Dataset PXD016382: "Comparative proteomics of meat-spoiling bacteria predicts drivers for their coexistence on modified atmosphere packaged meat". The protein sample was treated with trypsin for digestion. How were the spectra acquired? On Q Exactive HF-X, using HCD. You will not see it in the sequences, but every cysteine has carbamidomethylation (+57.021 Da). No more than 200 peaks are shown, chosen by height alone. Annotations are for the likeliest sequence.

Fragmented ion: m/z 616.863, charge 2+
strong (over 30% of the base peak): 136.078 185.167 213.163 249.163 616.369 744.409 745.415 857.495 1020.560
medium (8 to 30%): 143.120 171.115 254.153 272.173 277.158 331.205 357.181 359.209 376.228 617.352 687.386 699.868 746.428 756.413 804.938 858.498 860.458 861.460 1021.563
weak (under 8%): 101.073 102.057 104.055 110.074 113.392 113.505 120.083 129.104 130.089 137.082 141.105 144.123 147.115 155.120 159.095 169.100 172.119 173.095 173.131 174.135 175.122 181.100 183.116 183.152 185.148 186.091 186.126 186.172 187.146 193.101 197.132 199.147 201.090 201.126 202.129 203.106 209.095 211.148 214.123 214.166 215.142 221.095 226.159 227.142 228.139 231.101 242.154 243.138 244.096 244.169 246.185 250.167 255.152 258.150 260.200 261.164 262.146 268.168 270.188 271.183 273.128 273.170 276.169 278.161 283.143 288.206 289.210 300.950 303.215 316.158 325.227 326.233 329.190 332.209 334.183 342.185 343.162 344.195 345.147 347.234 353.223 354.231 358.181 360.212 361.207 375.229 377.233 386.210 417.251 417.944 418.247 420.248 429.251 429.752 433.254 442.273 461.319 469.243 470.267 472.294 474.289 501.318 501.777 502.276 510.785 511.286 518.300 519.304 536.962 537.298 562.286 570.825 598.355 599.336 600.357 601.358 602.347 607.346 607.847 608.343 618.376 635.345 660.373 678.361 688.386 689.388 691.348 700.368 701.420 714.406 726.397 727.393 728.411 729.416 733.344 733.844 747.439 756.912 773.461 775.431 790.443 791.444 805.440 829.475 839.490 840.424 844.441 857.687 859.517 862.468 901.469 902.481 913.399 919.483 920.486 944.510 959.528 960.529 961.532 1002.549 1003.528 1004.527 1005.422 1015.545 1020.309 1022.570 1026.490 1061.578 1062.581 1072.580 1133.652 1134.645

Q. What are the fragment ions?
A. 175.122: y1, 272.173: y2, 359.209: y3, 472.294: y4, 600.357: y5, 687.386: y6, 344.195: y6²⁺, 744.409: y7, 857.495: y8, 429.251: y8²⁺, 1020.560: y9, 510.785: y9²⁺, 1133.652: y10, 213.163: b2, 376.228: b3, 255.152: y2-NH3, 342.185: y3-NH3, 726.397: y7-H2O, 839.490: y8-H2O, 420.248: y8-H2O²⁺, 1002.549: y9-H2O, 1003.528: y9-NH3, 501.777: y9-H2O²⁺, 185.167: a2, 173.131: LS-CO internal, 183.116: LS-H2O internal, 201.126: LS internal, 242.154: QL internal, 249.163: LY-CO internal, 258.150: IGS internal, 277.158: LY internal, 334.183: YIG internal, 386.210: IGSQ internal, 101.073: imm Q, 136.078: imm Y, 137.082: imm Y iso1, 174.135: LS-CO internal iso1, 186.172: a2 iso1, 202.129: LS internal iso1, 214.166: b2 iso1, 250.167: LY-CO internal iso1, 278.161: LY internal iso1, 360.212: y3 iso1, 377.233: b3 iso1, 429.752: y8²⁺ iso1, 502.276: y9-H2O²⁺ iso1, 511.286: y9²⁺ iso1, 601.358: y5 iso1, 688.386: y6 iso1, 689.388: y6 iso2, 745.415: y7 iso1, 858.498: y8 iso1, 1004.527: y9-NH3 iso1, 1021.563: y9 iso1, 1022.570: y9 iso2

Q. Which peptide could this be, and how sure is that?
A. VLYIGSQLSPR
Probability correct: 0.99
Likely also present: GLTVDQVTELR (2+), giving 171.115: b2, 288.206: y2, 417.251: y3, 518.300: y4, 860.458: y7, 959.528: y8